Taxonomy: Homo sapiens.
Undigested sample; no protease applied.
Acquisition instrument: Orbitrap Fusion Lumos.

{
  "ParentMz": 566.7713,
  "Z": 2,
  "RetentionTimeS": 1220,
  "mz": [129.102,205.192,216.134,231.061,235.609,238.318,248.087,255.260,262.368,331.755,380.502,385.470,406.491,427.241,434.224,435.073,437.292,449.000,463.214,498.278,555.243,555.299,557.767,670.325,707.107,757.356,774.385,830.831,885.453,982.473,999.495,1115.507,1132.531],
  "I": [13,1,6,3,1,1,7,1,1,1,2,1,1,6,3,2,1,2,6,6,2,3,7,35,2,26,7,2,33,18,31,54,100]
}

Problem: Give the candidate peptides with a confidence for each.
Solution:
* RGNVAGDSKND	99%

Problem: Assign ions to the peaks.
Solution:
248.087  y(2)
463.214  y(4)
427.241  b(4)
498.278  b(5)
555.299  b(6)
670.325  b(7)
757.356  b(8)
885.453  b(9)
999.495  b(10)
231.061  y(2)-NH3
434.224  b(9)-H2O²⁺
982.473  b(10)-NH3
557.767  prec-H2O²⁺
1132.531  prec
216.134  internal SK

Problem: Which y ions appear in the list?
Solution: y2 and y4.

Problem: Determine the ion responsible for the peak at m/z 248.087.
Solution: Identity of m/z 248.087: y(2) - the last 2 residues (ND), charge 1+.